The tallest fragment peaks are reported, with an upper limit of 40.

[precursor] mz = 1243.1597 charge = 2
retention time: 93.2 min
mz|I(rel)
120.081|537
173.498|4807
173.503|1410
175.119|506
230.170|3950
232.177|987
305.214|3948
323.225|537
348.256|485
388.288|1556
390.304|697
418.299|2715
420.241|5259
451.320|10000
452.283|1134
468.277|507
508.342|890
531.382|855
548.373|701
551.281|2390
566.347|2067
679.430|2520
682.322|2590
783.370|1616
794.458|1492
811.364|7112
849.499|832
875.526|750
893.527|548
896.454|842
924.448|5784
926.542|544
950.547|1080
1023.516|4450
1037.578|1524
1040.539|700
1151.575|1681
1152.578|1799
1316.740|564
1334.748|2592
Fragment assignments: y1 at 451.320, y2 at 566.347, y3 at 679.430, y4 at 794.458, y5 at 893.527, y6 at 950.547, y7 at 1037.578, y10 at 1334.748, b1 at 420.241, b2 at 551.281, b3 at 682.322, b4 at 811.364, b5 at 924.448, b6 at 1023.516, b7 at 1151.575, y10-H2O at 1316.740, a4 at 783.370, a5 at 896.454, tag ion at 305.214, b7 isotope at 1152.578
Leading candidate: (+304.21)-DMMELVQPSISGVDLDK(+304.21)
Confidence in the match: 0.99
Mods: a TMTpro tag on the N-terminus and a TMTpro tag on K17 | Formula: C95[13C]14H183N21[15N]4O35S2 | Precursor error: -2.1 ppm | Intensity explained: 70% | From protein: Secretagogin (Scgn, Q6R556) | Position in protein: 228-244 | Protein's organism: Rattus norvegicus | Measured neutral mass: 2484.305 Da | Order taken from the database: P8-I10

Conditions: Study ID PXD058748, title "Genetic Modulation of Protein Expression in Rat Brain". The sample was obtained from Rattus norvegicus. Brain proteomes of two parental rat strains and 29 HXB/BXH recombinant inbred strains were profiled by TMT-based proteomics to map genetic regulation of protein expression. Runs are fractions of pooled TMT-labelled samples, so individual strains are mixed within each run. Experimental condition: material: whole brain. Proteins were subjected to digestion with trypsin. The mass spectrometer used was Orbitrap Fusion, with HCD as the fragmentation method.